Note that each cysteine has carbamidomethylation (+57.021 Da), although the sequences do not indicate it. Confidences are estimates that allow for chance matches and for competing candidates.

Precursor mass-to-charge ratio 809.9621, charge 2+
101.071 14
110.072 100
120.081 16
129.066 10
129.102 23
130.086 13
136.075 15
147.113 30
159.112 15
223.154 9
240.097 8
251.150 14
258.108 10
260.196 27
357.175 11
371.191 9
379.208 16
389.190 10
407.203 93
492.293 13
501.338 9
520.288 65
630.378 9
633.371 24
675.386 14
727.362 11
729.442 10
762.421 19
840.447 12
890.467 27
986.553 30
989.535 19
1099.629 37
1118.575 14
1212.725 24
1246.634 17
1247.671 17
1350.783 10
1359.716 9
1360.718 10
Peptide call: [Formyl]-LQHLIEQVEQILK
Certainty: 85%
Mods: formylation on the N-terminus | Chemical formula: C73H123N19O22 | Mass error: +0.4 ppm | Bond coverage: 11 of 12 | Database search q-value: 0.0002 | Protein's organism: Mus musculus
Assignments:
  101.07 imm(Q)
  110.07 imm(H)
  129.10 y1-H2O
  130.09 y1-NH3
  147.11 y1
  223.15 int HL-CO
  240.10 int EQ-H2O
  251.15 int HL
  258.11 int EQ
  260.20 y2
  357.18 int EQV
  371.19 int IEQ
  379.21 a3
  389.19 b3-H2O
  407.20 b3
  492.29 a4
  501.34 y4
  520.29 b4
  630.38 y5
  633.37 b5
  675.39 y11++
  729.44 y6
  762.42 b6
  890.47 b7
  986.55 y8
  989.54 b8
  1099.63 y9
  1118.58 b9
  1212.73 y10
  1246.63 b10
  1359.72 b11
  1360.72 b11 isotope

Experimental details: Material from Mus musculus was analysed. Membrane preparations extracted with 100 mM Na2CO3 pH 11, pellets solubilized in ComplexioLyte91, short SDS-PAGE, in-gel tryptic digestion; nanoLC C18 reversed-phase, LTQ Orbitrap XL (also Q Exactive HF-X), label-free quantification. Digestion enzyme: trypsin.